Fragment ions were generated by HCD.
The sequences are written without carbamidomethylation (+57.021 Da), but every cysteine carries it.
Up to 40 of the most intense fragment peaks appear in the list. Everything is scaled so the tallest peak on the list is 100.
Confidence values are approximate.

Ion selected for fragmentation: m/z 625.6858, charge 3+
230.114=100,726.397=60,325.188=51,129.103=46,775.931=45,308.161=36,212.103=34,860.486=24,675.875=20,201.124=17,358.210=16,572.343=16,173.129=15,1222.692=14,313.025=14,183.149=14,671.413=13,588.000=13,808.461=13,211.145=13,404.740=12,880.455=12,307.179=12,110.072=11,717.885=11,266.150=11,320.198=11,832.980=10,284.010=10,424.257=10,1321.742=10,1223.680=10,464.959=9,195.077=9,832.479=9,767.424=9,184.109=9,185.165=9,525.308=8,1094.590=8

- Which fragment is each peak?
    230.114 y2 +PN
  358.210 y3 +K
  572.343 y5 +TL
  671.413 y6 +V
  808.461 y7 +H
  404.740 y7 2+
  675.875 y12 2+
  726.397 y13 2+ +T
  775.931 y14 2+ +V
  832.479 y15 2+ +L
  212.103 b2 +NP
  325.188 b3 +L
  424.257 b4 +V
  525.308 b5 +T
  717.885 y13-NH3 2+
  767.424 y14-NH3 2+
  195.077 b2-NH3
  307.179 b3-H2O
  308.161 b3-NH3
  184.109 a2
  173.129 internal-VT-CO
  183.149 internal-PL-CO
  201.124 internal-VT
  211.145 internal-PL
  110.072 immonium H
  832.980 y15 2+ M+1

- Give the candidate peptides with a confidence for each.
  NPLVTVSDLQHVTLKPN
Probability correct: 99%

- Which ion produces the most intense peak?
  m/z 230.114 represents y2, namely the last 2 residues (PN), charge 1+.

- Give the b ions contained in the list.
  b2, b3, b4 and b5.

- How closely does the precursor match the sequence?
  Taking 625.6827 as the calculated m/z, the error equals +5.0 ppm.

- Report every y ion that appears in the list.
  y2, y3, y5, y6, y7, y12, y13, y14 and y15.